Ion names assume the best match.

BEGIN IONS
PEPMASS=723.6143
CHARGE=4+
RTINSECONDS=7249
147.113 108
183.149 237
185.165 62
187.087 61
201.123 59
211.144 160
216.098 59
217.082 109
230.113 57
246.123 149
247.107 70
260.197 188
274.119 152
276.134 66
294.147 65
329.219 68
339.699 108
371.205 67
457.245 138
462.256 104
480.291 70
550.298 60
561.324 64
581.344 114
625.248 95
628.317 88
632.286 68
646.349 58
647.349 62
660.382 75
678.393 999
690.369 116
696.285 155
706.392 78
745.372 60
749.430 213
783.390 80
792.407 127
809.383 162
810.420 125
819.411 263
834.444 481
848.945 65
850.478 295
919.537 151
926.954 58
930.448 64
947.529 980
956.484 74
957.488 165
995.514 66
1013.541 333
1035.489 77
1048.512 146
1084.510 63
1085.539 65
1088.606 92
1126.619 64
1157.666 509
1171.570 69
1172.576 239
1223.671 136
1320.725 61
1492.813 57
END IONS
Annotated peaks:
ion	m/z
y1	147.113
y2	260.197
y4	462.256
y5	561.324
y6	690.369
y7	819.411
y9	1048.512
b3	329.219
b11^2	628.317
b15^2	792.407
b16^2	848.945
y8-NH3	930.448
ID: KSIPDTYAEHLIASGLM[+15.9949]TQEEVSDIK
P(correct): 90%
Mods: oxidation on M17
Calculated monoisotopic mass: 2890.4270 Da
Bond coverage: 11 of 25
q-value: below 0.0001
Species: Rattus norvegicus
Neutral mass: 2890.428 Da
Stretches of unproven order: K1-I3, P4-L11, I12-G15, T18-Q19, S23-D24

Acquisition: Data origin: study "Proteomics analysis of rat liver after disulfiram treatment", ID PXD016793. Sample origin: Rattus norvegicus. Conditions of this sample: strain: Sprague-Dawley; material: liver; treatment: none (standard diet alone); dose: 0 mg/kg body weight; medium: standard diet; time: 12 weeks. Enzymatic digestion was performed using trypsin. Instrument: Q Exactive, HCD.